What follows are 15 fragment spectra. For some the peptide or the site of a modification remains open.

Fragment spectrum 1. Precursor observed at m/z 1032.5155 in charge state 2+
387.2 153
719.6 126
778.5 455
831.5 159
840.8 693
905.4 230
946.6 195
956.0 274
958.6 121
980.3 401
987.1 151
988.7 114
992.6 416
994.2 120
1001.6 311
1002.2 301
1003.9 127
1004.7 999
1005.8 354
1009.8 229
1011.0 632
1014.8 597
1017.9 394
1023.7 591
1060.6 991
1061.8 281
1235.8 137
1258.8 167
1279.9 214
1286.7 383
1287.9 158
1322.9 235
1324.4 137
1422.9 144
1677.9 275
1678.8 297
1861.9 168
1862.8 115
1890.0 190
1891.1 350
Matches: none found
Precursor neutral mass: 2063.016 Da

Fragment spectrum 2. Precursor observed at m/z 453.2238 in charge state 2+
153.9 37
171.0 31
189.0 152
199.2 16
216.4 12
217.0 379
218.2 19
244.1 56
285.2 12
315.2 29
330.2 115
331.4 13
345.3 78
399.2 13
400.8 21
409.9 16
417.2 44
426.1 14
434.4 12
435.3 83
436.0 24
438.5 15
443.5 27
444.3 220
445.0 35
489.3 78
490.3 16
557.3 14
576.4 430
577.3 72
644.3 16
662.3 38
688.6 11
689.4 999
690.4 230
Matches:
- SELSC[+71.0371]APK, 75%
Precursor neutral mass: 904.433 Da
Assignments: 244.1 (y(2)), 315.2 (y(3)), 489.3 (y(4)), 576.4 (y(5)), 689.4 (y(6)), 345.3 (y(6)++), 217.0 (b(2)), 330.2 (b(3)), 417.2 (b(4)), 662.3 (b(6)), 400.8 (y(7)-H2O++), 189.0 (a(2)), 444.3 (precursor-H2O++), 490.3 (y(4) isotope), 577.3 (y(5) isotope), 690.4 (y(6) isotope)

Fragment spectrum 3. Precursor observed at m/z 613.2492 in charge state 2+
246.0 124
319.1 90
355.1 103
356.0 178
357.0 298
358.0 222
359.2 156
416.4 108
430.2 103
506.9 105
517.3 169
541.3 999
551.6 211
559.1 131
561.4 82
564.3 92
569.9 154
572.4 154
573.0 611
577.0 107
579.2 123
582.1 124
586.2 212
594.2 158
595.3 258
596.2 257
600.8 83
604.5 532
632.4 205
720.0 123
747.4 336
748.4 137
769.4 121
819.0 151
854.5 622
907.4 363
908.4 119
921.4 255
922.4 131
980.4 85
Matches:
- SGC[+71.0371]C[+57.0215]DDSALAR, 90%
Matched intensity: 42%
Source protein: Calmodulin-regulated spectrin-associated protein 3 (Camsap3, Q80VC9)
Residues: 1023-1033
Precursor neutral mass: 1224.484 Da
Assignments: 246.0 (y(2)), 430.2 (y(4)), 517.3 (y(5)), 632.4 (y(6)), 747.4 (y(7)), 907.4 (y(8)), 541.3 (y(9)++), 569.9 (y(10)++), 319.1 (b(3)), 594.2 (b(5)), 980.4 (b(9)), 604.5 (precursor-H2O++), 748.4 (y(7) isotope), 908.4 (y(8) isotope)

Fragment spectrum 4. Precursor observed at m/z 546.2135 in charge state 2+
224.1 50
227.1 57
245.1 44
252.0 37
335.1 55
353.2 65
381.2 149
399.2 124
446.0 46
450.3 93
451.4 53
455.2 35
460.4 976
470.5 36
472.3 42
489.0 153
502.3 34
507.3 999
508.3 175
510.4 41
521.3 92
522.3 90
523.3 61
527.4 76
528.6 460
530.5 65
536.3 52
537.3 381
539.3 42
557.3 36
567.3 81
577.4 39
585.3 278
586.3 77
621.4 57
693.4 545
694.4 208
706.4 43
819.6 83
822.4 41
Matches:
- N[+0.9840]GPEWGC[+57.0215]DR, 98%
Matched intensity: 71%
Source protein: Probable helicase senataxin (Setx, A2AKX3)
Residues: 727-735
Precursor neutral mass: 1090.412 Da
Assignments: 450.3 (y(3)), 507.3 (y(4)), 693.4 (y(5)), 822.4 (y(6)), 460.4 (y(7)++), 489.0 (y(8)++), 399.2 (b(4)), 585.3 (b(5)), 381.2 (b(4)-H2O), 567.3 (b(5)-H2O), 557.3 (a(5)), 537.3 (precursor-H2O++), 508.3 (y(4) isotope), 586.3 (b(5) isotope), 694.4 (y(5) isotope)

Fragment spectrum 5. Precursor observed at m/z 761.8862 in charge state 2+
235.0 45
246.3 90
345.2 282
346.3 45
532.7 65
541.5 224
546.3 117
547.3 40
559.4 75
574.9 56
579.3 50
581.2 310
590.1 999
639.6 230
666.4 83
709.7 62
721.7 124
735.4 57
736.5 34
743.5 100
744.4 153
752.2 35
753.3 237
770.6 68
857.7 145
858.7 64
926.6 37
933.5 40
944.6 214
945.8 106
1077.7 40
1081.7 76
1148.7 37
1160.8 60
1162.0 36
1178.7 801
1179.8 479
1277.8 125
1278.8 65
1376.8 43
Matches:
- C[+71.0371]AVPHSSPNLAEVK, 75%
Precursor neutral mass: 1521.758 Da
Assignments: 559.4 (y(5)), 770.6 (y(7)), 857.7 (y(8)), 944.6 (y(9)), 1081.7 (y(10)), 1178.7 (y(11)), 590.1 (y(11)++), 1277.8 (y(12)), 345.2 (b(3)), 579.3 (b(5)), 666.4 (b(6)), 1077.7 (b(10)), 1148.7 (b(11)), 574.9 (b(11)++), 1376.8 (b(13)), 926.6 (y(9)-H2O), 1160.8 (y(11)-H2O), 581.2 (y(11)-H2O++), 735.4 (b(7)-H2O), 246.3 (y(2) or b(2)), 541.5 (y(5)-H2O or y(10)++), 639.6 (y(12)++ or b(12)++), 753.3 (precursor-H2O++), 736.5 (b(7)-H2O isotope), 858.7 (y(8) isotope), 1162.0 (y(11)-H2O isotope), 1179.8 (y(11) isotope), 1278.8 (y(12) isotope)

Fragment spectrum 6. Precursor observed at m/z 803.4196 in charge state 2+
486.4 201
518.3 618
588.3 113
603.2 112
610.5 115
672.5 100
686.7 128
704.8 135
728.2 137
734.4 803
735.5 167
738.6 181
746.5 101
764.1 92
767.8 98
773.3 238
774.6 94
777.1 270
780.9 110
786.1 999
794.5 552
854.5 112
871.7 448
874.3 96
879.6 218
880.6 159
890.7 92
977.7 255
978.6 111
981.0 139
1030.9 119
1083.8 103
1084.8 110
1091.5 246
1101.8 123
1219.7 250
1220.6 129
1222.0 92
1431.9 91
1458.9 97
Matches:
- ANSLKNSGVPDDIFK selected as M+1, 99%
Matched intensity: 31%
Source protein: Protein flightless-1 homolog (Flii, Q9JJ28)
Residues: 88-102
Precursor neutral mass: 1604.825 Da (M+1 peak)
Assignments: 734.4 (y(6)), 1091.5 (y(10)), 1219.7 (y(11)), 610.5 (y(11)++), 871.7 (b(9)), 1458.9 (b(14)), 854.5 (b(9)-NH3), 486.4 (a(5)), 735.5 (y(6) isotope), 1220.6 (y(11) isotope)

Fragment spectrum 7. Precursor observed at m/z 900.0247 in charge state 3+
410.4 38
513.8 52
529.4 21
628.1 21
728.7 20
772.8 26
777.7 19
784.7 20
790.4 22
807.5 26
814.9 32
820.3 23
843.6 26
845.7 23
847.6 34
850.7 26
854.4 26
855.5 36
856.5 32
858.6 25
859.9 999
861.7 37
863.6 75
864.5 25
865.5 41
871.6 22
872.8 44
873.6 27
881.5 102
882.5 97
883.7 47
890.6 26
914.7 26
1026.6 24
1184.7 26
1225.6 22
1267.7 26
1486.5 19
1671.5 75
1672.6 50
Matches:
- FSSASKYAALSVDGEDEDEGDDC[+57.0215]TE selected as M+1, 60%
Precursor neutral mass: 2697.052 Da (M+1 peak)
Assignments: 1671.5 (y(15)), 1026.6 (b(10)), 513.8 (b(10)++), 814.9 (b(16)++), 1672.6 (y(15) isotope)

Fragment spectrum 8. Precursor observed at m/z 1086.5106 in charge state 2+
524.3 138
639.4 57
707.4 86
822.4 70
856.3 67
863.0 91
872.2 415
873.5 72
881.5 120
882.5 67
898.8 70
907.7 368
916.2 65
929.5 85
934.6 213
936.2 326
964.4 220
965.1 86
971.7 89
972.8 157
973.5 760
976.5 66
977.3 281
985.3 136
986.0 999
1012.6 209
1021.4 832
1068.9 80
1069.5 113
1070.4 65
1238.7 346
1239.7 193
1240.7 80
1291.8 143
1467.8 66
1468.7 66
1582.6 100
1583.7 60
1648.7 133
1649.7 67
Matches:
- LNPHKDNDGGAGDLEDSLVAL with a sodium ion in place of a proton (+21.982 Da) (unlocalised), 90%
Source protein: Protein phosphatase 1B (Ppm1b, P36993)
Residues: 370-390
Precursor neutral mass: 2171.007 Da
Assignments: 639.4 (y(6)), 881.5 (y(8)), 1238.7 (y(13)), 1467.8 (y(15)), 1582.6 (y(16)), 856.3 (y(17)++), 934.6 (b(8)), 1291.8 (b(13)), 936.2 (b(18)++), 1021.4 (b(20)++ or y(20)-H2O++), 882.5 (y(8) isotope), 1239.7 (y(13) isotope), 1468.7 (y(15) isotope), 1583.7 (y(16) isotope)

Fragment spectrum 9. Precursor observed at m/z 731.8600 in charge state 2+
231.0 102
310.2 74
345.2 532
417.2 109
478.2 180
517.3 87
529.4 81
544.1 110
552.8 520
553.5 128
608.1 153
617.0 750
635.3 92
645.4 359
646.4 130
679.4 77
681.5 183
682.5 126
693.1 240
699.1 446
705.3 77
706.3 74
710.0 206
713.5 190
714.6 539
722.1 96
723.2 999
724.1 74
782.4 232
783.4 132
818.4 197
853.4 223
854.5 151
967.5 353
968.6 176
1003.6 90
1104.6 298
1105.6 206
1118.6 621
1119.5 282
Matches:
- TEKHNAHGAGN[+0.9840]GLR, 99%
Matched intensity: 70%
Source protein: Protein phosphatase 1B (Ppm1b, P36993)
Residues: 10-23
Precursor neutral mass: 1461.705 Da
Assignments: 345.2 (y(3)), 517.3 (y(5)), 645.4 (y(7)), 782.4 (y(8)), 853.4 (y(9)), 967.5 (y(10)), 1104.6 (y(11)), 552.8 (y(11)++), 617.0 (y(12)++), 231.0 (b(2)), 818.4 (b(7)), 1003.6 (b(10)), 1118.6 (b(11)), 478.2 (b(4)-H2O), 681.5 (y(13)++ or b(6)), 723.2 (precursor-H2O++), 646.4 (y(7) isotope), 783.4 (y(8) isotope), 854.5 (y(9) isotope), 968.6 (y(10) isotope), 1105.6 (y(11) isotope), 1119.5 (b(11) isotope)

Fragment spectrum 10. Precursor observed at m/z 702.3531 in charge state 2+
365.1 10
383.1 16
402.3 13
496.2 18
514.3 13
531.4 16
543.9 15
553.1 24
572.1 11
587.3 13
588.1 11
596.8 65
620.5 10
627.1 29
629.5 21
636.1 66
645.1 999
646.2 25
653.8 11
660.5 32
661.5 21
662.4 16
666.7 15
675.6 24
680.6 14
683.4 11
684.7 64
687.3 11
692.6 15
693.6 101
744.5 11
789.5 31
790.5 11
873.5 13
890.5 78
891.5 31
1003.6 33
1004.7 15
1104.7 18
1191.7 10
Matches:
- DPSTLTEEEVRK, 99%
Matched intensity: 75%
Source protein: Monofunctional C1-tetrahydrofolate synthase, mitochondrial (Mthfd1l, Q3V3R1)
Residues: 548-559
Precursor neutral mass: 1402.692 Da
Assignments: 531.4 (y(4)), 660.5 (y(5)), 789.5 (y(6)), 890.5 (y(7)), 1003.6 (y(8)), 553.1 (y(9)++), 645.1 (y(11)++), 744.5 (b(7)), 629.5 (b(11)++), 636.1 (y(11)-H2O++), 693.6 (precursor-H2O++), 790.5 (y(6) isotope), 891.5 (y(7) isotope), 1004.7 (y(8) isotope)

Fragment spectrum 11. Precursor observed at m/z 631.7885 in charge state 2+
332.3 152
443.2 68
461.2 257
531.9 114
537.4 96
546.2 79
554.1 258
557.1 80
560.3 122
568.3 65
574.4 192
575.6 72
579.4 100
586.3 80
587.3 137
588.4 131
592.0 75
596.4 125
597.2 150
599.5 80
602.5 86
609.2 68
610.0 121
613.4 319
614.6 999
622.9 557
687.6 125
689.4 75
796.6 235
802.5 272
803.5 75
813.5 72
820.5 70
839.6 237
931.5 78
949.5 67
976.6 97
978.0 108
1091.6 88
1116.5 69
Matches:
- GNDC[+71.0371]DLLEGQK, 75%
Precursor neutral mass: 1261.562 Da
Assignments: 332.3 (y(3)), 574.4 (y(5)), 687.6 (y(6)), 802.5 (y(7)), 976.6 (y(8)), 1091.6 (y(9)), 546.2 (y(9)++), 689.4 (b(6)), 931.5 (b(8)), 1116.5 (b(10)), 537.4 (y(9)-H2O++), 443.2 (b(4)-H2O), 461.2 (b(4) or y(4)), 622.9 (precursor-H2O++), 575.6 (y(5) isotope), 803.5 (y(7) isotope)

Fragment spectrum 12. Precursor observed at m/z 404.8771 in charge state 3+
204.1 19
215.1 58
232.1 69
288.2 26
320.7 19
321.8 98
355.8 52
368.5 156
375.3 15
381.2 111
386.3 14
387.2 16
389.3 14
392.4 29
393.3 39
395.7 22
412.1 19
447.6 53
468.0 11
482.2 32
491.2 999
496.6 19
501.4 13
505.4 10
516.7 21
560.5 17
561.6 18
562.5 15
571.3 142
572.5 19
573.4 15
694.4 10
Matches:
- AC[+57.0215]SAIHAVN[+0.9840]LR, 90%
Matched intensity: 64%
Source protein: Protein flightless-1 homolog (Flii, Q9JJ28)
Residues: 559-569
Precursor neutral mass: 1211.609 Da
Assignments: 288.2 (y(2)), 355.8 (y(6)++), 491.2 (y(9)++), 571.3 (y(10)++), 381.2 (y(10)+++), 232.1 (b(2))

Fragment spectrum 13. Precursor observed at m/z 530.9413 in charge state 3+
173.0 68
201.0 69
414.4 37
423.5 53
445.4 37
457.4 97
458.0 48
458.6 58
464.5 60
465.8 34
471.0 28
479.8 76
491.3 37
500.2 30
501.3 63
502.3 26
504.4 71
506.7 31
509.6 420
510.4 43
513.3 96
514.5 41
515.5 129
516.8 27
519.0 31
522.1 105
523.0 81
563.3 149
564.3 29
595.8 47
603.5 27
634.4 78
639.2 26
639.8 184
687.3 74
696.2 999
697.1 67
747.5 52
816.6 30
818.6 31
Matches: unidentified
Precursor neutral mass: 1589.802 Da

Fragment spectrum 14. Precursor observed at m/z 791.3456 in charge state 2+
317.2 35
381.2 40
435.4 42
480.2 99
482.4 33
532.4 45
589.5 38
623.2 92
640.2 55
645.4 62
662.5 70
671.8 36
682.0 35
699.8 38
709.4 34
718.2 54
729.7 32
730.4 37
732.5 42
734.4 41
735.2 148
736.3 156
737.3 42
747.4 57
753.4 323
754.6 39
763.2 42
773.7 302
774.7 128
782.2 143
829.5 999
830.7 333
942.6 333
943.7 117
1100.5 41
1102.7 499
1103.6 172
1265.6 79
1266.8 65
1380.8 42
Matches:
- NSN[+0.9840]YC[+57.0215]LPSYTAYK, 90%
- N[+0.9840]SNYC[+57.0215]LPSYTAYK, 5%
Localization is not certain.
Matched intensity: 81%
Source protein: Ubiquitin carboxyl-terminal hydrolase 15 (Usp15, Q8R5H1)
Residues: 260-272
Precursor neutral mass: 1580.677 Da
Assignments, assuming the first: 381.2 (y(3)), 482.4 (y(4)), 645.4 (y(5)), 732.5 (y(6)), 829.5 (y(7)), 942.6 (y(8)), 1102.7 (y(9)), 1265.6 (y(10)), 1380.8 (y(11)), 734.4 (y(12)++), 317.2 (b(3)), 480.2 (b(4)), 640.2 (b(5)), 753.4 (b(6)), 1100.5 (b(9)), 682.0 (y(11)-H2O++), 623.2 (b(5)-NH3), 735.2 (b(6)-H2O), 736.3 (b(6)-NH3), 782.2 (precursor-H2O++), 737.3 (b(6)-NH3 isotope), 754.6 (b(6) isotope), 830.7 (y(7) isotope), 943.7 (y(8) isotope), 1103.6 (y(9) isotope), 1266.8 (y(10) isotope)

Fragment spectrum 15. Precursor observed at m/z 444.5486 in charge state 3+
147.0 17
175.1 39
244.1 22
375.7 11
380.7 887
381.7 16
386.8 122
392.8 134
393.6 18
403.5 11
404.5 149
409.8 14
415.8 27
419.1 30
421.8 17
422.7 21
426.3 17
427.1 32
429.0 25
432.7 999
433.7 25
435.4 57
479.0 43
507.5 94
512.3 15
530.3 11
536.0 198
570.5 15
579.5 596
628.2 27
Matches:
- SSSGGGDPEGLRGR, 99%
Matched intensity: 57%
Source protein: Monofunctional C1-tetrahydrofolate synthase, mitochondrial (Mthfd1l, Q3V3R1)
Residues: 36-49
Precursor neutral mass: 1330.624 Da
Assignments: 392.8 (y(7)++), 479.0 (y(9)++), 507.5 (y(10)++), 536.0 (y(11)++), 386.8 (y(12)+++), 380.7 (y(12)-H2O+++), 244.1 (b(3)-H2O), 579.5 (y(12)++ or b(13)++)

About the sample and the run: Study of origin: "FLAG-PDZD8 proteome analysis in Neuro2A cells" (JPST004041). Taxon: Mus musculus. The study identifies proteins that associate with PDZD8 in mouse Neuro2A cells. FLAG-PDZD8 complexes were purified from cells stably expressing FLAG-PDZD8 or an empty control vector and analysed by shotgun proteomics; peptides found in the control were subtracted from those in the FLAG-PDZD8 pull-down. Anti-FLAG immunopurification from whole cell extracts, SDS-PAGE with silver staining, shotgun LC-MS/MS on an LTQ Orbitrap. Peptides were generated by digestion with trypsin. The data come from LTQ Orbitrap. The fragment scans are low resolution (about ±0.5 m/z).